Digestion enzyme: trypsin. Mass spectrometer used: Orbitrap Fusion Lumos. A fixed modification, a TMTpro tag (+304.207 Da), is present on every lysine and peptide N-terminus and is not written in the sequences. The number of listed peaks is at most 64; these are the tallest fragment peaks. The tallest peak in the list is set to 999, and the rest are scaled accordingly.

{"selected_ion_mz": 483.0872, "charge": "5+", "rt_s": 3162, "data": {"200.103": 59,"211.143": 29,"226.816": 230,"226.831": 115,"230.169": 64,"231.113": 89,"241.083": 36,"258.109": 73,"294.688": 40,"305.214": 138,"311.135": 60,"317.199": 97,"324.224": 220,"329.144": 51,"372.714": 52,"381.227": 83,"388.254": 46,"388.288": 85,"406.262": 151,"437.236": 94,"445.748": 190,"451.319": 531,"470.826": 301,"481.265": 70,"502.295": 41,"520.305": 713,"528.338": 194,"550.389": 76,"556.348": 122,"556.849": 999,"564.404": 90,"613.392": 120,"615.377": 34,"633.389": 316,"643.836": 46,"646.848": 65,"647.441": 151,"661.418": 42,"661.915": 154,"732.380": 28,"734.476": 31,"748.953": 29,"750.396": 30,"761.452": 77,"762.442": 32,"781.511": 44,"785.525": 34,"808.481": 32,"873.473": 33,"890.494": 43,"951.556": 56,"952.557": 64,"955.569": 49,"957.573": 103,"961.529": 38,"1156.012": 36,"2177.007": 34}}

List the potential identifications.
TNLQEAQPLGN[Deamidated]GKK
Confidence in the match: near certain, 99%

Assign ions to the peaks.
556.849 [y5 2+], 520.305 [b2], 451.319 [y1], 633.389 [b3], 470.826 [y3 2+], 528.338 [y4 2+], 661.915 [y7 2+], 406.262 [b1], 305.214 [whole tag], 613.392 [y6 2+], 761.452 [b4], 258.109 [internal-QE], 311.135 [internal-QEA-H2O], 200.103 [internal-AQ], 329.144 [internal-QEA], 890.494 [b5], 502.295 [b2-H2O], 961.529 [b6], 615.377 [b3-H2O], 211.143 [internal-PL]

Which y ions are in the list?
y1, y3, y4, y5, y6 and y7.

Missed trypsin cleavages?
1 missed, following K13.

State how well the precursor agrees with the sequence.
Calculation gives m/z 483.0873, hence an error of -0.2 ppm.